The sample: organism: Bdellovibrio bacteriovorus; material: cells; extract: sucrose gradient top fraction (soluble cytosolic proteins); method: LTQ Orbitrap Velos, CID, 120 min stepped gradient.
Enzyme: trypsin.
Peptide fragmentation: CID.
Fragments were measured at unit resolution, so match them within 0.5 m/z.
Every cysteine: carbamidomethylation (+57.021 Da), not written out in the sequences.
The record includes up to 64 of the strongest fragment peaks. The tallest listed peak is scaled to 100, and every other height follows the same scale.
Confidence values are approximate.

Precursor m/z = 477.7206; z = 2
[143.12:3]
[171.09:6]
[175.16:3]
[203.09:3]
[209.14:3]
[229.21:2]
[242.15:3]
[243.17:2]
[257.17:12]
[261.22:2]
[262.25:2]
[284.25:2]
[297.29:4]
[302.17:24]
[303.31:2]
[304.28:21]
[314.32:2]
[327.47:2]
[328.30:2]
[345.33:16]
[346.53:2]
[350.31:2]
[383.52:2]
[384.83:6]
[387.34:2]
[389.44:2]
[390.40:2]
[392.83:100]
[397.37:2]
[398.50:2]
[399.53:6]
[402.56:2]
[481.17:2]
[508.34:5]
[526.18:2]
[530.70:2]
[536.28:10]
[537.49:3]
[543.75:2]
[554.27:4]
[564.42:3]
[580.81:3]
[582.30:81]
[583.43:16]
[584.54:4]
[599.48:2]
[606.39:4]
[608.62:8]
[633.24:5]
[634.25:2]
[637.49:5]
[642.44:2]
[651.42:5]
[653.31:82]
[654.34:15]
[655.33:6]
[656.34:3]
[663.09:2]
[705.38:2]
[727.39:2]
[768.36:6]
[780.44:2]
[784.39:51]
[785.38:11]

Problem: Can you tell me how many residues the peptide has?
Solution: It contains 8 residues.

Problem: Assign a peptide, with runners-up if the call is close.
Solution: GLMAYDER, probability 0.99

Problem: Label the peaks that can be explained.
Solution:
143.12: a2
171.09: b2
175.16: y1
302.17: b3
304.28: y2
392.83: y6++
508.34: a5
536.28: b5
582.30: y4
583.43: y4 iso1
633.24: b6-H2O
634.25: b6-H2O iso1
651.42: b6
653.31: y5
654.34: y5 iso1
784.39: y6
785.38: y6 iso1

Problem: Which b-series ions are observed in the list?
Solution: b2, b3, b5 and b6.

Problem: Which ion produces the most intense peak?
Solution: Assignment for m/z 392.83: y6++, i.e. the last 6 residues (MAYDER), charge 2+.

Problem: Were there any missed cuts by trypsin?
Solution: None present.